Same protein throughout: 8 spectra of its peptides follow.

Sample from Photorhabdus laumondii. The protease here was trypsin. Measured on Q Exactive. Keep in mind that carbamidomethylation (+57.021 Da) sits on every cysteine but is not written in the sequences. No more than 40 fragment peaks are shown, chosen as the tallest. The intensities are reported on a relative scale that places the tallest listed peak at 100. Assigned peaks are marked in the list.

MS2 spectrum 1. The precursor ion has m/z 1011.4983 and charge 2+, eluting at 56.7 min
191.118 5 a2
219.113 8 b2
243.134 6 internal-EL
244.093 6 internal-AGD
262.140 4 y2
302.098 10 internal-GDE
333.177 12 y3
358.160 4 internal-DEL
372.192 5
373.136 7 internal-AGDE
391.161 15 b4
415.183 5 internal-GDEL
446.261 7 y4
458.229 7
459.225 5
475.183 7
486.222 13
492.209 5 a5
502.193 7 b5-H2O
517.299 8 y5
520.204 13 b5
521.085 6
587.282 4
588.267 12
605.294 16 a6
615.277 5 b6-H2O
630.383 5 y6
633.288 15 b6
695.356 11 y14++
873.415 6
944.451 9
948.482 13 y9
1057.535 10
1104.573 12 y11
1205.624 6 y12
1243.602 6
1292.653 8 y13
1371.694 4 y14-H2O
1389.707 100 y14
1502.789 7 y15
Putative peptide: FAGDELPSTGVSCALAIADK [high]

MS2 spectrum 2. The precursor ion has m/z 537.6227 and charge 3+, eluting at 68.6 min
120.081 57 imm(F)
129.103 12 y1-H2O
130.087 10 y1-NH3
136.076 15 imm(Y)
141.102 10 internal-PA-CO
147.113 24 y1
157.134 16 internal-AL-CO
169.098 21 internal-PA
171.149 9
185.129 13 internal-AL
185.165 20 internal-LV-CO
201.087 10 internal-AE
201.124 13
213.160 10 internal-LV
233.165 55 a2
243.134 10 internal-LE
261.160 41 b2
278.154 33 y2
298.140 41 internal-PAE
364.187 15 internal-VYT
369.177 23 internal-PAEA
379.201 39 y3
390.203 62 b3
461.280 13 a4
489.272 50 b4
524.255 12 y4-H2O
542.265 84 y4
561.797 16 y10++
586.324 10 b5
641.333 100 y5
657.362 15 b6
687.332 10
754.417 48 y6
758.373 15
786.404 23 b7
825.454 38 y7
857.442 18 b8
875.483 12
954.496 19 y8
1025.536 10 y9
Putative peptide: FLEVPAEALVYTMK [high]

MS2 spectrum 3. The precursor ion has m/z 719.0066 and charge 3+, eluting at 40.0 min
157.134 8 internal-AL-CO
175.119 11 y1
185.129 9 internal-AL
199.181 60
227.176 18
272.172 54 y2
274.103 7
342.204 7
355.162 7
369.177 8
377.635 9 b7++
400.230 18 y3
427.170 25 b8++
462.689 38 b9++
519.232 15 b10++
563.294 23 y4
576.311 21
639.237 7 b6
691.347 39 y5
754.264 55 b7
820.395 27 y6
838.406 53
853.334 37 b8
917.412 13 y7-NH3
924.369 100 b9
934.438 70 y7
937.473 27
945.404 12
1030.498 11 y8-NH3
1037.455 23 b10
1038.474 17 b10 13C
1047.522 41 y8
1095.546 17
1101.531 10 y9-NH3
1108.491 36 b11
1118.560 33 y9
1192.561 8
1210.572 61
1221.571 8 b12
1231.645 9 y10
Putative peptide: HDGEAEDVALALNEQYQPR [high]
Looks chimeric with: LIDGTVFDSSVQR (2+), giving b2 227.176, b3 342.204, y5 576.311, y7 838.406, y8 937.473, y10 1095.546, y11 1210.572

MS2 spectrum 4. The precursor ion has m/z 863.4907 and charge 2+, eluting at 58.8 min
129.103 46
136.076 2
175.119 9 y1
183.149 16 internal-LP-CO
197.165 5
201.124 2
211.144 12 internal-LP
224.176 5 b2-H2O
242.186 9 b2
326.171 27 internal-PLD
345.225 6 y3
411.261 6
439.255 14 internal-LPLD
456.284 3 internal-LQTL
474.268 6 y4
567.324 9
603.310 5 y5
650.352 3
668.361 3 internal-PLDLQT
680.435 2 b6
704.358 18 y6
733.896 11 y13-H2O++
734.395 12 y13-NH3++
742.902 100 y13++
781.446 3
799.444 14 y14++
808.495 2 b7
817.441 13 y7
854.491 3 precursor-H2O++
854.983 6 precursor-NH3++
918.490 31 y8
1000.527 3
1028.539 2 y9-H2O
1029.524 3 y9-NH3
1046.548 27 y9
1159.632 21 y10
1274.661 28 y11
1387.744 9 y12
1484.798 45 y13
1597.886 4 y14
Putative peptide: KLPLDLQTLTEEAVR [high]

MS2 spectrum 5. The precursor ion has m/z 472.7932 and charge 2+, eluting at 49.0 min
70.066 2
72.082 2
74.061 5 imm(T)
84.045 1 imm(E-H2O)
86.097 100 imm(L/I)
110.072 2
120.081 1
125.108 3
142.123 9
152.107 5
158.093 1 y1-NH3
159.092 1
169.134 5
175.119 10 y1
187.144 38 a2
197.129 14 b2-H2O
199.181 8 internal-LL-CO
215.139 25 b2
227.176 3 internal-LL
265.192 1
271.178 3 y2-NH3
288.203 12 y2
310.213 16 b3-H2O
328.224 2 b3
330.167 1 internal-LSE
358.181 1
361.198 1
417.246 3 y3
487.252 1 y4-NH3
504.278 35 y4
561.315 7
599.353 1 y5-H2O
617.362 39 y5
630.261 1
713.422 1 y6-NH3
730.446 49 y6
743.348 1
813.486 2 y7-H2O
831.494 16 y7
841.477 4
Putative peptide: LTLLSELR [high]

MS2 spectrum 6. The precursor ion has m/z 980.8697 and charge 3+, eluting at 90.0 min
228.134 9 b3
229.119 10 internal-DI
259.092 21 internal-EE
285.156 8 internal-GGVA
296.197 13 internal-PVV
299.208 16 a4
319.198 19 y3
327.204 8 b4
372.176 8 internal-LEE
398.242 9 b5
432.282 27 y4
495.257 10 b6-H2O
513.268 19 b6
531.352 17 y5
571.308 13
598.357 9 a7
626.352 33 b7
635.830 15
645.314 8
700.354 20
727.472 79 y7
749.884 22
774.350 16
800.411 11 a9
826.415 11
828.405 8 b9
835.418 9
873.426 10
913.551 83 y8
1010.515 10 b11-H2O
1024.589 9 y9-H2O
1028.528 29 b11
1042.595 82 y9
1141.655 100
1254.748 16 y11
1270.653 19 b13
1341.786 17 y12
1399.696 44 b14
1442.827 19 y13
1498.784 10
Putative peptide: LGGVADISDSLLEEVTSLVEWPVVLTAK [high]

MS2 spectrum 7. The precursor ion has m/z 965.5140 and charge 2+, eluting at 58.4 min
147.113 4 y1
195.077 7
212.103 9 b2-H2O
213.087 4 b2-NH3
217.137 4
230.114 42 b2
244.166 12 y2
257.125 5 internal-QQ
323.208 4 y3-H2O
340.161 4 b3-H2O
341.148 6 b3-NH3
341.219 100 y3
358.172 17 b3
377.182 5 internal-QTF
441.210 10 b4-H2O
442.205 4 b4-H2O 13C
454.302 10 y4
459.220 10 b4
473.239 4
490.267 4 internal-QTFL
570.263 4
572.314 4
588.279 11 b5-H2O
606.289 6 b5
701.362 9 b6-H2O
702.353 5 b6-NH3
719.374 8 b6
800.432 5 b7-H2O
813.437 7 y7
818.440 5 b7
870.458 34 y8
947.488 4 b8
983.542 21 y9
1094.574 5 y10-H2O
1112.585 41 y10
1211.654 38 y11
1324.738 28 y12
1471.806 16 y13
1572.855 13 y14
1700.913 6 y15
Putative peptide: TQQTFLVEIGTEELPPK [high]

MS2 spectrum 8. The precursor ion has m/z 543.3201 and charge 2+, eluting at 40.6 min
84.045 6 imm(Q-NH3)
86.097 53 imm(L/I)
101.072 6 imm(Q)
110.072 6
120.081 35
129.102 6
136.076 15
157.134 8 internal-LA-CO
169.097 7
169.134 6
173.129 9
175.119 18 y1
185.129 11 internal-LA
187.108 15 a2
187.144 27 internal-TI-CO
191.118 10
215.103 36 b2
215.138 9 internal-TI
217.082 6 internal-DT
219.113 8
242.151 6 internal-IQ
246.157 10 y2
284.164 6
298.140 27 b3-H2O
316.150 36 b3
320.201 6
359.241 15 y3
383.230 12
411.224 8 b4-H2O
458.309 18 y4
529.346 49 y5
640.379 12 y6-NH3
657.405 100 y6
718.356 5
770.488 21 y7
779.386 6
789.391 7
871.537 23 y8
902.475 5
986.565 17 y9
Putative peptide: VDTIQAVLAR [high]

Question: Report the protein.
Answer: Glycine--tRNA ligase beta subunit (glyS, Q7MB99).

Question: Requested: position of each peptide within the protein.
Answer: TQQTFLVEIGTEELPPK (2-18), LGGVADISDSLLEEVTSLVEWPVVLTAK (237-264), FLEVPAEALVYTMK (269-282), HDGEAEDVALALNEQYQPR (419-437), FAGDELPSTGVSCALAIADK (438-457), KLPLDLQTLTEEAVR (495-509), VDTIQAVLAR (543-552), LTLLSELR (669-676).

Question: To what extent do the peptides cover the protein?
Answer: 131 of 689 residues covered (19%).